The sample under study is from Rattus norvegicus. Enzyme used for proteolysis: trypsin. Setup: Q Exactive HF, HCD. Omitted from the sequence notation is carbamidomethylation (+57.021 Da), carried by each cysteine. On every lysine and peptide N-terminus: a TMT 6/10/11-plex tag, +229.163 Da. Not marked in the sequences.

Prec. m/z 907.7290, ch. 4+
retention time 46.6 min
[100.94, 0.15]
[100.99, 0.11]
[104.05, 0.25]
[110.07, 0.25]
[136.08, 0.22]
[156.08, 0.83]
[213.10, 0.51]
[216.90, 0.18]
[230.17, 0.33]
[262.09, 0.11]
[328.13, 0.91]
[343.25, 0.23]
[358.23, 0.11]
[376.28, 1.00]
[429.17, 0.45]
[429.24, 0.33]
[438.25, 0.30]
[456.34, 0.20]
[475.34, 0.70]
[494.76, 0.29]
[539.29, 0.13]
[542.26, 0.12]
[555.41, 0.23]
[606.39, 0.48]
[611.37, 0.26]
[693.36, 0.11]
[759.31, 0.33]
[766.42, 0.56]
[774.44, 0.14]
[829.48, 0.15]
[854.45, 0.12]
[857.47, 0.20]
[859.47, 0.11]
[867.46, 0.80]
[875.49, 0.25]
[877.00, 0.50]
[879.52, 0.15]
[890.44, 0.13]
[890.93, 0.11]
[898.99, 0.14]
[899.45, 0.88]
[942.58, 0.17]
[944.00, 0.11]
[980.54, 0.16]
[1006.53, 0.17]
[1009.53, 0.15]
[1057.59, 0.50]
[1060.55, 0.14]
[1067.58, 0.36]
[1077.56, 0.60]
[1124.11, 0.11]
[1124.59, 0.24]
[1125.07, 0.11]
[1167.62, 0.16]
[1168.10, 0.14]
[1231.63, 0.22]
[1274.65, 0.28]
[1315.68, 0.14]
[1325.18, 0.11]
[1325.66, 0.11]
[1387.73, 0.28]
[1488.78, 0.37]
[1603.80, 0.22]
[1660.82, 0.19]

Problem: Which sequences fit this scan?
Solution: GPQVYTMAPPKEEMTQSQVSITCMVK
Posterior probability: 99%

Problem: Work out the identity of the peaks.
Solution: {"376.28": "y1", "475.34": "y2", "606.39": "y3", "766.42": "y4", "867.46": "y5", "980.54": "y6", "1067.58": "y7", "611.37": "b4", "774.44": "b5", "875.49": "b6", "1006.53": "b7", "1077.56": "b8", "944.00": "b13++", "1009.53": "b14++", "1231.63": "b18++", "857.47": "b6-H2O", "1315.68": "b20-H2O++", "104.05": "imm M", "136.08": "imm Y", "230.17": "cleaved tag"}